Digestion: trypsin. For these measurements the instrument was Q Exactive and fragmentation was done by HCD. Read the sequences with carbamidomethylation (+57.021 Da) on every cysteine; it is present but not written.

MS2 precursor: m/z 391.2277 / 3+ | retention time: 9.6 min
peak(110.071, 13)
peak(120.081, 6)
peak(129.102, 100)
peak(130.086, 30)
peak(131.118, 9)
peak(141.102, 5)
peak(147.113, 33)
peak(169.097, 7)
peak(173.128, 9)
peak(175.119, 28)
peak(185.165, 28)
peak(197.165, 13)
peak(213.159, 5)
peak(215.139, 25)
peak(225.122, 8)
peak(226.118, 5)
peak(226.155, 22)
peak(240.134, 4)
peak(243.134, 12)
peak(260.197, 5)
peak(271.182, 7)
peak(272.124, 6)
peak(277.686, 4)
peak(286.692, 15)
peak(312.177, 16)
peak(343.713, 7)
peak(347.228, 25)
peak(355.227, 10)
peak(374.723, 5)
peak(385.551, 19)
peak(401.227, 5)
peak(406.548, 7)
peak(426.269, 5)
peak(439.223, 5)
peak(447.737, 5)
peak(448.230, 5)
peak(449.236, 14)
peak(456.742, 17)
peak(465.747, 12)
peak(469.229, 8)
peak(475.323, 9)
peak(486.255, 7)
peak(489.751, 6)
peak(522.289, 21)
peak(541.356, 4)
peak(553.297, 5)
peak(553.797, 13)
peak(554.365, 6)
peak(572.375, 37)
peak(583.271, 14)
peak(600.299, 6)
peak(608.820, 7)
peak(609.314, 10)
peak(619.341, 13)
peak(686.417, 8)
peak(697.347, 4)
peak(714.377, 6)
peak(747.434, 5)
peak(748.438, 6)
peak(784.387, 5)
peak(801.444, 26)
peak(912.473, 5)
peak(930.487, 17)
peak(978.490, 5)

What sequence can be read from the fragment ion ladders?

Precursor (3+) at m/z 391.2277: neutral mass 1170.661 Da.

y series, C-terminal end first, starting from the mass of water plus a proton (19.018):
y1 147.113: +128.095 = K
y2 260.197: +113.084 = L/I
y3 347.228: +87.031 = S
y4 475.323: +128.095 = K
y5 572.375: +97.052 = P
y6 686.417: +114.042 = N
y7 801.444: +115.027 = D
y8 930.487: +129.043 = E
Step from the final y ion to the whole peptide (MH+): 241.18 = a gap that fits K + L/I (order open)

b series, read from the N-terminus, starting from a proton (1.007):
b ion 486.255: +485.248 = residues not identified by this step
b ion 600.299: +114.044 = N
b ion 697.347: +97.048 = P
b ion 912.473: +215.126 = a gap that fits K + S (order open)
Last b -> MH+ - H2O (whole peptide): 241.18 = a gap that fits K + L/I (order open)

Result: [241.18 Da]EDNPKSLK, incomplete where a mass is shown. L stands for leucine or isoleucine, which have the same mass.

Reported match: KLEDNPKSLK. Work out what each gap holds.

241.18: KL, 241.179 by calculation
Peptide mass: 1170.661 Da (calculated).

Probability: 0.99
Fragment matches:
129.102	y_1-H2O
572.375	y_5
147.113	y_1
130.086	y_1-NH3
801.444	y_7
215.139	int LE-CO
347.228	y_3
226.155	int PK
522.289	y_9^2+
385.551	prec-NH3^3+
456.742	b_8^2+
930.487	y_8
286.692	y_5^2+
583.271	b_5-NH3
243.134	int LE
465.747	y_8^2+
475.323	y_4
225.122	int LE-H2O
469.229	b_4-NH3
686.417	y_6
486.255	b_4
343.713	y_6^2+
600.299	b_5
554.365	y_5-H2O
260.197	y_2
448.230	b_8-NH3^2+
426.269	int PKSL
401.227	y_7^2+
912.473	b_8
447.737	b_8-H2O^2+
697.347	b_6
277.686	y_5-H2O^2+